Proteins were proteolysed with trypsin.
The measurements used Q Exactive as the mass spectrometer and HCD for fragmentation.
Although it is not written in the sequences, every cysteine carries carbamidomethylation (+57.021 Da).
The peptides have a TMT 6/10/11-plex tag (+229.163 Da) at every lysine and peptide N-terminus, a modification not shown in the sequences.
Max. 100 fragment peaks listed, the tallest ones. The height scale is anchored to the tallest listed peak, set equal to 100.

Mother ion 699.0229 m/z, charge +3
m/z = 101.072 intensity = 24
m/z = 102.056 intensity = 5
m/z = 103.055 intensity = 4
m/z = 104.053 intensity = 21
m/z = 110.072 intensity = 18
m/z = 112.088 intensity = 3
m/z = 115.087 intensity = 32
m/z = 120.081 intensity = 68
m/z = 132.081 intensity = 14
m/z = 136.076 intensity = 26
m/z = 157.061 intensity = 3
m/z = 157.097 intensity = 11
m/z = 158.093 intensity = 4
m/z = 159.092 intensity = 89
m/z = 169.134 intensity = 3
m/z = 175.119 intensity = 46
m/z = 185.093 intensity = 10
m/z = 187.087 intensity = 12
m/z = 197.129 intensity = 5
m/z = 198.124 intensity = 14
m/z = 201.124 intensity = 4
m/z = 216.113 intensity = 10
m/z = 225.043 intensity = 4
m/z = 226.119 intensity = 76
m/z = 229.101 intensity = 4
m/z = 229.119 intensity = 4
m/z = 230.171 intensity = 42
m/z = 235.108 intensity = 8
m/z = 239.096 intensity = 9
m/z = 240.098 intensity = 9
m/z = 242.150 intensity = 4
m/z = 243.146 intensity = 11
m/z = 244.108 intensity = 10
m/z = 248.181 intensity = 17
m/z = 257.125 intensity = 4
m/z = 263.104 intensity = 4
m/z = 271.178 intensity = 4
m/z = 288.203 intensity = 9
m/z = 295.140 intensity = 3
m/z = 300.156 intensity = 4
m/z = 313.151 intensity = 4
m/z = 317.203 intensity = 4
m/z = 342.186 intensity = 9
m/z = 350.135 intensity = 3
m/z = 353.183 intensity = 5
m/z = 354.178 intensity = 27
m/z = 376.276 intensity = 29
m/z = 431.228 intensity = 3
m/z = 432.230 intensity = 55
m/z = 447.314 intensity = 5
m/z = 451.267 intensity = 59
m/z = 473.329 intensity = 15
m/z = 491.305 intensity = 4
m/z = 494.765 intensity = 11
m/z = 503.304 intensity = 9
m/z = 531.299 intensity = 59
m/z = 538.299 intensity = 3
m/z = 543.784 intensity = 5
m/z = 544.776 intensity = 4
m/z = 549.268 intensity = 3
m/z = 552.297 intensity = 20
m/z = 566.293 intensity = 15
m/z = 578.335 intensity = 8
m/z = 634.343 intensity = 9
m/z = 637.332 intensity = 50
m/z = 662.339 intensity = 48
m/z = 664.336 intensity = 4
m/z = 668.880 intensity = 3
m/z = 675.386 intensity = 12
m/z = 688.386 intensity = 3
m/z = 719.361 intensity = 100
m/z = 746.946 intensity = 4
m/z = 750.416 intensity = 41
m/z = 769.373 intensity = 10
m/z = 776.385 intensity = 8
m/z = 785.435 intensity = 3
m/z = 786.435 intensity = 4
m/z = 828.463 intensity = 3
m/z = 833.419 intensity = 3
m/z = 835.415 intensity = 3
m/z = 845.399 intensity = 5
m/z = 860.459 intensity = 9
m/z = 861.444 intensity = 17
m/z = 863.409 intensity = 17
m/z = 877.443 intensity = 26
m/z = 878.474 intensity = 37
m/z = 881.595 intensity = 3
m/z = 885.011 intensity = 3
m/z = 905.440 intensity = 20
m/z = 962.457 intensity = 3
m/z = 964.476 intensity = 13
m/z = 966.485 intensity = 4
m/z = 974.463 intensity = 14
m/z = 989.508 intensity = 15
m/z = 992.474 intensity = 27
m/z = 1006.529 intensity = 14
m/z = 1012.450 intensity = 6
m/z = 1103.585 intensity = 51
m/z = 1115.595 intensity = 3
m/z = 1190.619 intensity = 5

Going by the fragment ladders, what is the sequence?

The neutral mass of the precursor (m/z 699.0229, 3+) is 2094.047 Da.

y series, C-terminal end first, starting from the mass of water plus a proton (19.018):
y1 175.119: +156.101 = R
y2 288.203: +113.084 = L/I
y3 451.267: +163.064 = Y
y4 566.293: +115.026 = D
y5 637.332: +71.039 = A
y6 750.416: +113.084 = L/I
y7 878.474: +128.058 = Q
y8 1006.529: +128.055 = Q
y9 1103.585: +97.056 = P
y10 1190.619: +87.034 = S
Remaining mass between the last y ion and MH+: 904.44 = a gap that this step does not resolve

b ladder from the N-terminus, baseline proton = 1.007:
b1 317.203: +316.196 = S with the terminal +229.16
b2 432.230: +115.027 = D
b3 531.299: +99.069 = V
b4 662.339: +131.040 = M
b5 719.361: +57.022 = G
b6 905.440: +186.079 = W
b7 992.474: +87.034 = S

We match the spectrum to SDVMGWSPQQLADYLR, calculated mass 2094.041 Da. The mass differences alone cannot distinguish L from I.

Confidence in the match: very strong, 99%
What each peak is:
| m/z | ion |
|---|---|
| 719.361 | b(5)+ |
| 159.092 | Imm-W |
| 226.119 | int. PQ |
| 531.299 | b(3)+ |
| 451.267 | y(3)+ |
| 432.230 | b(2)+ |
| 1103.585 | y(9)+ |
| 637.332 | y(5)+ |
| 662.339 | b(4)+ |
| 175.119 | y(1)+ |
| 230.171 | tag ion |
| 750.416 | y(6)+ |
| 878.474 | y(7)+ |
| 354.178 | int. PQQ |
| 992.474 | b(7)+ |
| 877.443 | a(6)+ |
| 136.076 | Imm-Y |
| 101.072 | Imm-Q |
| 104.053 | Imm-M |
| 552.297 | y(9)++ |
| 905.440 | b(6)+ |
| 861.444 | y(7)-NH3+ |
| 989.508 | y(8)-NH3+ |
| 566.293 | y(4)+ |
| 198.124 | int. PQ-CO |
| 974.463 | b(7)-H2O+ |
| 1006.529 | y(8)+ |
| 964.476 | a(7)+ |
| 157.097 | int. SP-CO |
| 494.765 | y(8)-H2O++ |
| 244.108 | int. GW |
| 216.113 | int. GW-CO |
| 185.093 | int. SP |
| 860.459 | y(7)-H2O+ |
| 288.203 | y(2)+ |
| 634.343 | a(4)+ |
| 503.304 | a(3)+ |
| 1190.619 | y(10)+ |
| 543.784 | y(9)-NH3++ |
| 317.203 | b(1)+ |
| 313.151 | int. SPQ |
| 257.125 | int. QQ |
| 271.178 | y(2)-NH3+ |
| 300.156 | int. LAD |
| 158.093 | y(1)-NH3+ |
| 242.150 | int. QL |
| 431.228 | y(7)-NH3++ |
| 295.140 | int. SPQ-H2O |
| 538.299 | int. PQQLA |
| 350.135 | int. ADY |
| 549.268 | y(4)-NH3+ |
| 112.088 | Imm-R-NH3 |